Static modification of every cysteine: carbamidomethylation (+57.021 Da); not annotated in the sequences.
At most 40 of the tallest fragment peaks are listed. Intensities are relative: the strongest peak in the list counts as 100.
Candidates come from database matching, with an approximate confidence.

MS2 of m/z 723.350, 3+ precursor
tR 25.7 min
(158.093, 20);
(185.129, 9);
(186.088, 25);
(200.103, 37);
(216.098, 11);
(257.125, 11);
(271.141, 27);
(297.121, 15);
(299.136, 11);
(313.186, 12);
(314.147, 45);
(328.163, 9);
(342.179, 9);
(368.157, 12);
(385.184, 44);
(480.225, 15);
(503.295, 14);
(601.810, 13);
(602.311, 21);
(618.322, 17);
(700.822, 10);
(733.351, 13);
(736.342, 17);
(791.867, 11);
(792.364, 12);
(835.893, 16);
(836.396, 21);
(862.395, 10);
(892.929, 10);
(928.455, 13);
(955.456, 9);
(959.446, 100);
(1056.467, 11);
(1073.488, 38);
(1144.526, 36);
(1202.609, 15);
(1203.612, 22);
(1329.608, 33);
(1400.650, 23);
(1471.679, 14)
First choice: NAQAIAQAAGQANPEDDEKAR (0.99)
Chemical formula: C87H142N30O35; Theoretical neutral mass: 2167.0254 Da; Explained intensity: 84%; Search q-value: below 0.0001; Protein's organism: Gibberella zeae; Observed mass: 2167.028 Da; Order taken from the database: N1-A2, A6-Q7, G10-Q11, E18-R21
Fragment assignments:
  158.093 a2+
  185.129 internal-AI
  186.088 b2+
  200.103 internal-AQ
  257.125 internal-AGQ
  271.141 internal-AQA
  297.121 b3-NH3+
  313.186 internal-QAI
  314.147 b3+
  328.163 internal-QAAG
  342.179 internal-AQAA
  368.157 b4-NH3+
  385.184 b4+
  480.225 y8++
  503.295 y4+
  618.322 y5+
  700.822 y13++
  733.351 y6+
  736.342 y14++
  791.867 y15-NH3++
  792.364 y15-NH3++ iso1
  835.893 y16++
  836.396 y16++ iso1
  862.395 y7+
  959.446 y8+
  1056.467 y9-NH3+
  1073.488 y9+
  1144.526 y10+
  1329.608 y12+
  1400.650 y13+
  1471.679 y14+

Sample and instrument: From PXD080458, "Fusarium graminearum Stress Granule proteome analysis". The sample originates from Fusarium graminearum. Enzyme used for proteolysis: trypsin. Measurements were performed with Q Exactive as the instrument.